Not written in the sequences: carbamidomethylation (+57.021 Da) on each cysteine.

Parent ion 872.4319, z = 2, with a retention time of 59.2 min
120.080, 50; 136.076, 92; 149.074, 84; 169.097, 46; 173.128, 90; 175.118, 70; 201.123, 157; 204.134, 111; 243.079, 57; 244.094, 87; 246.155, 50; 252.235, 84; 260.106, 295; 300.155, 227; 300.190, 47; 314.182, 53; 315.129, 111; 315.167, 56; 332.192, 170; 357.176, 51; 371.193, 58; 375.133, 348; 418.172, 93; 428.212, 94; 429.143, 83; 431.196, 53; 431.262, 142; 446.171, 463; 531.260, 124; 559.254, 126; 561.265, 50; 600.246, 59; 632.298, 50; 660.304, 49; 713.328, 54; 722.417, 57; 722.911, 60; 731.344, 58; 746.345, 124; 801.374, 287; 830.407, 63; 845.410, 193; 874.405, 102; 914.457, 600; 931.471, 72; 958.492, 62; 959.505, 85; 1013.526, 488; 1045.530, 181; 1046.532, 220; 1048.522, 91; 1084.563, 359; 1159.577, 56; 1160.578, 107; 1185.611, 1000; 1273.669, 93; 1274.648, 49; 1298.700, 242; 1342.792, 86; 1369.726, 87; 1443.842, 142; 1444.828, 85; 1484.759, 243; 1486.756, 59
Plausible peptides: {"MQDAITAVIN(-nh3)SADVQGK": 0.70}
Ion assignments:
y12 1185.611
y9 914.457
y10 1013.526
b4 446.171
y11 1084.563
b3 375.133
b2 260.106
y8 801.374
y15 1484.759
y13 1298.700
internal DAI 300.155
y3 332.192
y4 431.262
b5 559.254
a5 531.260
y2 204.134
internal QDA 315.129
internal QDAI 428.212
a4 418.172
internal QD 244.094
y14 1369.726
b4-NH3 429.143
b8 830.407
b7 731.344
b2-NH3 243.079
y3-NH3 315.167
b7-H2O 713.328
y3-H2O 314.182
b6 660.304

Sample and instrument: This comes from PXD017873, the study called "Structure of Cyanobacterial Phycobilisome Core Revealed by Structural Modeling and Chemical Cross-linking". Sample: Synechocystis sp. PCC 6803 substr. GT-S. The study aims to model the structure of the cyanobacterial phycobilisome core and its coupling to the photosystems. Isolated phycobilisome core preparations were cross-linked with an isotope-coded cross-linker, and the cross-links were identified by mass spectrometry. The cross-link restraints were combined with homology modeling. Protease: trypsin. Note that the instrument was Q Exactive HF.